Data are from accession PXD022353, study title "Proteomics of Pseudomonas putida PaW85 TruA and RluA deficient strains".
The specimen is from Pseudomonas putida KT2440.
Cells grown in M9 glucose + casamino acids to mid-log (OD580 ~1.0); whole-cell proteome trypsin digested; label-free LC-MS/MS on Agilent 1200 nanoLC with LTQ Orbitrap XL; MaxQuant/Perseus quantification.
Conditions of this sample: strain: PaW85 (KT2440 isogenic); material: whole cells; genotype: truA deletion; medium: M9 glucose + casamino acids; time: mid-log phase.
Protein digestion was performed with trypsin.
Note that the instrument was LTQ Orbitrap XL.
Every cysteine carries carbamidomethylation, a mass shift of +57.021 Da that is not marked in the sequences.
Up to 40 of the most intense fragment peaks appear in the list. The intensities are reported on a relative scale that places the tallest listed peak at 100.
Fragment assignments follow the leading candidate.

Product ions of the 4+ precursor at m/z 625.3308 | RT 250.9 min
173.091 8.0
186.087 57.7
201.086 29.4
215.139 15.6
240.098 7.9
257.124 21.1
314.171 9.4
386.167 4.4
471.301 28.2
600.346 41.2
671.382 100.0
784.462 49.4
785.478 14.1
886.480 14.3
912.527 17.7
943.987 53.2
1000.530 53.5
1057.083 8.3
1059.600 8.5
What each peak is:
471.301  y4
600.346  y5 +E
671.382  y6 +A
784.462  y7 +I
912.527  y8 +Q
1059.600  y9 +F
886.480  y15^2
943.987  y16^2 +D
1000.530  y17^2 +L
1057.083  y18^2 +I
186.087  b2 +NA
257.124  b3 +A
386.167  b4 +E
240.098  b3-NH3
173.091  internal AE-CO
201.086  internal AE
314.171  internal AEI
Candidates:
1. NAAEILDDAERQIFQIAEARPK [99%]
Modified residues: none
Elemental formula: C108H176N32O36
Mass error: +0.6 ppm
Intensity explained: 95%
Measured neutral mass: 2497.294 Da
Stretches of unproven order: N1-A2, D8-I13, A19-K22